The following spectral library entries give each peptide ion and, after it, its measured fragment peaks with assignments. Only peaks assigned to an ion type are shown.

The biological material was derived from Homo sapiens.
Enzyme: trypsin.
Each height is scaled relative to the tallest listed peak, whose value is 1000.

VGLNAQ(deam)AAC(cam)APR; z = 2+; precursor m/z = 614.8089
129.102 = 281 <a2>
133.043 = 118 <imm. C(cam)>
143.118 = 154 <internal GL-28>
157.097 = 172 <b2>
158.094 = 96 <y1-17>
171.112 = 81 <internal GL>
175.119 = 154 <y1>
186.087 = 170 <internal NA>
200.140 = 108 <internal LN-28>
228.136 = 127 <internal LN>
255.145 = 163 <y2-17>
272.172 = 104 <y2>
285.157 = 203 <internal GLN>
299.173 = 109 <internal LNA>
315.130 = 102 <internal NAQ(deam)>
503.241 = 146 <y4>
574.274 = 389 <y5>
605.800 = 101 <precursor-18(2+)>
645.313 = 929 <y6>
774.356 = 1000 <y7>
845.393 = 784 <y8>
942.407 = 89 <y9-17>
959.431 = 905 <y9>
1112.525 = 109 <y11-17>
1129.536 = 200 <y11>
Probability correct: 99%

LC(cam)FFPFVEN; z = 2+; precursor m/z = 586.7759
217.134 = 255 <internal FP-28>
229.121 = 343 <internal VE>
244.094 = 1000 <y2-18>
245.130 = 786 <internal FP>
262.107 = 253 <y2>
274.123 = 987 <b2>
308.106 = 149 <internal C(cam)F>
344.198 = 403 <internal PFV>
421.192 = 891 <b3>
455.174 = 314 <internal C(cam)FF>
473.243 = 331 <internal PFVE>
540.264 = 242 <a4>
568.262 = 596 <b4>
665.321 = 444 <b5>
812.381 = 566 <b6>
Probability correct: 99%